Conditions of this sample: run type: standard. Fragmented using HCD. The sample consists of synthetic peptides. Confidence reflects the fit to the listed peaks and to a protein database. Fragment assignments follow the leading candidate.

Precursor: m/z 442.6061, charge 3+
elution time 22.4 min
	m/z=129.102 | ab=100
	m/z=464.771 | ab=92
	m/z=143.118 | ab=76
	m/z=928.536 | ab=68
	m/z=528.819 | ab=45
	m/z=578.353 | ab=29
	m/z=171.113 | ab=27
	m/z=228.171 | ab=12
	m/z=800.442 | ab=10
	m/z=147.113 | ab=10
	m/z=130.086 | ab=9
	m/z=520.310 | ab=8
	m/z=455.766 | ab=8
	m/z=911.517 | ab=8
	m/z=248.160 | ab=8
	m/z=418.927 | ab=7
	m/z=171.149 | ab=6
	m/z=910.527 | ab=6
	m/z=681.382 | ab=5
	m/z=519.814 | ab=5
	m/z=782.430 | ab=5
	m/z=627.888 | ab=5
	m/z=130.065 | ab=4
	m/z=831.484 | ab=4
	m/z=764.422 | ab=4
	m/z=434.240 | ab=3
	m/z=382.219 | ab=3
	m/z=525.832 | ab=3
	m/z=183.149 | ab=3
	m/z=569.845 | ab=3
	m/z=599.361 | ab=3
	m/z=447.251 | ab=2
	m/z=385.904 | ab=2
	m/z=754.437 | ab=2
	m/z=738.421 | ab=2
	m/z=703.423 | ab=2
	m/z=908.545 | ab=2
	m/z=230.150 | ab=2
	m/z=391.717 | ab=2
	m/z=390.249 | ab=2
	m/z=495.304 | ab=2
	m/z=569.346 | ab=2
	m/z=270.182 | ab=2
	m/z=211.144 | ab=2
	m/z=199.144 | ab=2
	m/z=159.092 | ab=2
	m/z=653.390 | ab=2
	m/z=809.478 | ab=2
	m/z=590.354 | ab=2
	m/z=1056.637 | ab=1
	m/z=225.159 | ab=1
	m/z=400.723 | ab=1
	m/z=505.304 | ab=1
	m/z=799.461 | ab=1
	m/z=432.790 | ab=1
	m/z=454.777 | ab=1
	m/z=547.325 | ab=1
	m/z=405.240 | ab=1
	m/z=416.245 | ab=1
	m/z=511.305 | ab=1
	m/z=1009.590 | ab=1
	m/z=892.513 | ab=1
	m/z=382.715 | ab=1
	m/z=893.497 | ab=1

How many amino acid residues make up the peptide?
Length: 11 residues.

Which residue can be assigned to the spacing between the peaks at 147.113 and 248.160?
The spacing of 101.047 matches threonine (T), whose residue mass is 101.048.

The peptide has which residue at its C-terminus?
It is lysine (K).

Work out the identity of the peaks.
{"y1": 147.113, "y2": 248.160, "y3": 434.240, "y4": 547.325, "y5": 703.423, "y6": 831.484, "y6++": 416.245, "y7": 928.536, "y7++": 464.771, "y8": 1056.637, "y8++": 528.819, "y9++": 578.353, "y9+++": 385.904, "y10++": 627.888, "y10+++": 418.927, "b2": 171.113, "b3": 270.182, "b7++": 390.249, "b10++": 590.354, "y1-H2O": 129.102, "y1-NH3": 130.086, "y2-H2O": 230.150, "y7-H2O": 910.527, "y7-NH3": 911.517, "y7-H2O++": 455.766, "y8-H2O++": 519.814, "y8-NH3++": 520.310, "y9-H2O++": 569.346, "y9-NH3++": 569.845, "a2": 143.118, "VV-CO internal": 171.149, "VV internal": 199.144, "VK internal": 228.171, "PQR internal": 382.219, "PQRI internal": 495.304, "PQRIW internal": 681.382, "PQRIWT internal": 782.430, "immonium W": 159.092}

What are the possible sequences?
  AVVKPQRIWTK, firm